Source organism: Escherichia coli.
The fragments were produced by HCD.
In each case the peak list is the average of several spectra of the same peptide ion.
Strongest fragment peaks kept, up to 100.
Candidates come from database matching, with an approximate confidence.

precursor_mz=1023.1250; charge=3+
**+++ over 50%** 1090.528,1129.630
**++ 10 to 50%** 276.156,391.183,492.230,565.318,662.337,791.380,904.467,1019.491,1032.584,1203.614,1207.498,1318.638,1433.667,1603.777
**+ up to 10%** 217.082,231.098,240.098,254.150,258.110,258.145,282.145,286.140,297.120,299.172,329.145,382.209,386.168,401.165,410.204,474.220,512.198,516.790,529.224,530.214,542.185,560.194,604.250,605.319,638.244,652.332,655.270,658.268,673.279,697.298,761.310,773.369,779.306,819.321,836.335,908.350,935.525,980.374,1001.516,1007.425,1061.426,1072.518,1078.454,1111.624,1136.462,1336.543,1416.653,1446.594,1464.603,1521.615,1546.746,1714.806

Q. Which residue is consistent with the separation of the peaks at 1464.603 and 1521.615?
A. Measured gap 57.012 versus residue mass 57.021: a match to glycine (G).

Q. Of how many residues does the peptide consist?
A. Length: 26 residues.

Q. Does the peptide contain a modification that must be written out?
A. Yes, the peptide carries glutathionylation on C3.

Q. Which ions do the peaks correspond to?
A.
y(2): 276.156
y(3): 391.183
y(4): 492.230
y(5): 605.319
y(6): 662.337
y(7): 791.380
y(8): 904.467
y(9): 1019.491
y(10): 1090.528
y(11): 1203.614
y(12): 1318.638
y(13): 1433.667
y(14): 1546.746
y(15): 1603.777
b(5): 779.306
b(6): 908.350
b(8): 1136.462
b(9): 1207.498
b(10): 1336.543
b(11): 1464.603
b(12): 1521.615
y(2)-18: 258.145
y(4)-18: 474.220
y(7)-18: 773.369
y(10)-18: 1072.518
y(16)-17: 1714.806
b(11)-18: 1446.594
int. TD: 217.082
int. EQ-18: 240.098
int. EQ: 258.110
int. GID: 286.140
int. QGI: 299.172
int. AEQ: 329.145
int. AEQG: 386.168
int. GIDD: 401.165

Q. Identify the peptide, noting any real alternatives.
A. GVC[Glutathione]TLEDLAEQGIDDLADIEGLTDEK
Confidence in the match: 99%
Other contenders: none in contention

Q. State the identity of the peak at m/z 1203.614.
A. Peak at m/z 1203.614, assigned y(11): the last 11 residues (LADIEGLTDEK), charge 1+.